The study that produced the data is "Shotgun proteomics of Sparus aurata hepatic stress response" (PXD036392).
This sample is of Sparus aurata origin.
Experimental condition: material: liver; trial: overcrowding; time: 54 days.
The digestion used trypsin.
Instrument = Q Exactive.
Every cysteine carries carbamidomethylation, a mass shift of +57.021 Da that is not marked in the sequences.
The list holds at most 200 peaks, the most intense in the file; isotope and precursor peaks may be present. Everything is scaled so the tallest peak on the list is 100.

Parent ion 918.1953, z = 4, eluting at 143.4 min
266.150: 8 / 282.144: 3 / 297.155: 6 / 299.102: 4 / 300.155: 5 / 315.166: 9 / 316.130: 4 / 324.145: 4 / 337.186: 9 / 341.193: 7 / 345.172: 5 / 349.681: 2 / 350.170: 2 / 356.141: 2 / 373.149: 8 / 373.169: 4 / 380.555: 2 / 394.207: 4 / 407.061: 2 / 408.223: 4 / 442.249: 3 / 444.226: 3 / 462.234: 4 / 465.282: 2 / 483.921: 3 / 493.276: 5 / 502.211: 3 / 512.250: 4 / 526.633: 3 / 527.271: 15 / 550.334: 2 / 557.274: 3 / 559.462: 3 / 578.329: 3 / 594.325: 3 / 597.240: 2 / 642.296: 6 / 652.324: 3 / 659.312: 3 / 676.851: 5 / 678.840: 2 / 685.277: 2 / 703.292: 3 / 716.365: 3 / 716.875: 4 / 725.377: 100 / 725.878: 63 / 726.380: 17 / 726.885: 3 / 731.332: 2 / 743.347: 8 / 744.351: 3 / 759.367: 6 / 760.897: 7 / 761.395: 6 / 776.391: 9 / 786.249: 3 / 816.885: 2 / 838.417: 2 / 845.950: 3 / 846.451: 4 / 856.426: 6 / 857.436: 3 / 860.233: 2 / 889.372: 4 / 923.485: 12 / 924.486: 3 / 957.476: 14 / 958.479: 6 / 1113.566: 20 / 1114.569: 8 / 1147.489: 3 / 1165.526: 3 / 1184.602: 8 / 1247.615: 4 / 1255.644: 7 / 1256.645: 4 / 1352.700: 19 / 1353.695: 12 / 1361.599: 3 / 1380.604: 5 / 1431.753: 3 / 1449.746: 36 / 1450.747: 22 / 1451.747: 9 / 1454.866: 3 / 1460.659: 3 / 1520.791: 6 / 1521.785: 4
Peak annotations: {"266.150": "int APP", "282.144": "int EGL-H2O", "297.155": "b3-H2O", "300.155": "int EGL", "315.166": "b3", "316.130": "int WE", "324.145": "int WH", "337.186": "int APPA", "341.193": "y3", "345.172": "int WW-CO", "373.149": "int WEG", "373.169": "int WW", "394.207": "int PPAAG", "444.226": "b4-H2O", "462.234": "b4", "483.921": "y14³⁺", "493.276": "int PPAAGV", "502.211": "int WWE", "527.271": "y4", "642.296": "y5", "659.312": "b6-H2O", "676.851": "y13²⁺", "716.365": "y14-H2O²⁺", "725.377": "y14²⁺", "725.878": "y14²⁺ M+1", "726.380": "y14²⁺ M+2", "726.885": "y14²⁺ M+3", "743.347": "y6", "744.351": "y6 M+1", "759.367": "b7-NH3", "760.897": "y15²⁺", "761.395": "y15²⁺ M+1", "776.391": "b7", "838.417": "y7-H2O", "845.950": "y17²⁺", "846.451": "y17²⁺ M+1", "856.426": "y7", "857.436": "y7 M+1", "957.476": "y8", "958.479": "y8 M+1", "1113.566": "y10", "1114.569": "y10 M+1", "1184.602": "y11", "1255.644": "y12", "1256.645": "y12 M+1", "1352.700": "y13", "1353.695": "y13 M+1", "1361.599": "b14-H2O", "1449.746": "y14", "1450.747": "y14 M+1", "1451.747": "y14 M+2", "1460.659": "b15-H2O", "1520.791": "y15", "1521.785": "y15 M+1"}
Best hit: NTVFTNVGETSDGGVWWEGLAPPAAGVTLTDWHGK, probability 0.90
Cleavages seen: 16 of 34
Measured neutral mass: 3668.752 Da
Residues the ladder does not order: N1-V3, T5-V7, G8-E18, G19-L20, G26-V27, H33-K35